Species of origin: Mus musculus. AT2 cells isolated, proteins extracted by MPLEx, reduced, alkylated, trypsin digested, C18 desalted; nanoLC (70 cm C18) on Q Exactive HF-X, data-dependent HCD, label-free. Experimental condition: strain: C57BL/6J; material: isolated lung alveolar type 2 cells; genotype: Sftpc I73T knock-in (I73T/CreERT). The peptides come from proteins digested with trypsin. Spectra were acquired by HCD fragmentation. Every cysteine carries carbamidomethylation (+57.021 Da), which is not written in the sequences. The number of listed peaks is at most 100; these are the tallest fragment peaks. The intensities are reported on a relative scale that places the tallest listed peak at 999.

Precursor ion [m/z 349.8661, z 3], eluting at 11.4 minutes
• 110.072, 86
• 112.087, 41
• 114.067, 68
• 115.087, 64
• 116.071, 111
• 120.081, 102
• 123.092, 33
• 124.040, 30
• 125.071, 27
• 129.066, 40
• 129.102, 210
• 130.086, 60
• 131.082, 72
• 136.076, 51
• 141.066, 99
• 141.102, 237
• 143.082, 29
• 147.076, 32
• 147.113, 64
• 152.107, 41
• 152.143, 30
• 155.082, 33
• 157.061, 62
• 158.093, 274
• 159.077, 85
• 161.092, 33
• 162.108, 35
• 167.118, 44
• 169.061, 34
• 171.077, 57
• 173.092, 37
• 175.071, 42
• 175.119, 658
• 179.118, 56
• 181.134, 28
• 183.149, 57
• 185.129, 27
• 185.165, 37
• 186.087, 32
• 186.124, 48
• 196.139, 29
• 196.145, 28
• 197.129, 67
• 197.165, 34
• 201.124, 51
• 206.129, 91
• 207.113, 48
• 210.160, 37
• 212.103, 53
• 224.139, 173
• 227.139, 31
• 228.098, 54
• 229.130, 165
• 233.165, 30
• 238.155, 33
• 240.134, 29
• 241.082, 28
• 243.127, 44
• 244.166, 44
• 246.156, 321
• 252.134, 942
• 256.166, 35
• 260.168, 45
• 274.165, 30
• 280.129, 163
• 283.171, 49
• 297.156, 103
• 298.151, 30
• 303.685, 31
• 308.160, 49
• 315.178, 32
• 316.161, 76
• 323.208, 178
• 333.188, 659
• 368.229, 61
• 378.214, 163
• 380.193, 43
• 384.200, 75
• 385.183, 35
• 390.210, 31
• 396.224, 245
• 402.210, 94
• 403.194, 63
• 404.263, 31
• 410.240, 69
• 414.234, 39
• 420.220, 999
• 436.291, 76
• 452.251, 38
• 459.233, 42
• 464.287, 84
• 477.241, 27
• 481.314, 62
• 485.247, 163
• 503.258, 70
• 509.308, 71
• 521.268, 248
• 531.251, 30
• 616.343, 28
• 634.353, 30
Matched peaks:
  147.11 y1 +K
  159.08 b2 +AS
  315.18 b3 +R
  158.09 b3^2
  402.21 b4 +S
  503.26 b5 +T
  252.13 b5^2
  129.10 y1-18
  130.09 y1-17
  201.12 y2-17
  141.07 b2-18
  298.15 b3-17
  384.20 b4-18
  385.18 b4-17
  485.25 b5-18
  243.13 b5-18^2
  131.08 a2
  112.09 imm(R-17)
Ranked matches:
* ASRSTVDLAK [90%]
Modified residues: none | Elemental formula: C43H78N14O16 | Explained intensity: 25% | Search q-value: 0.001 | Measured neutral mass: 1046.576 Da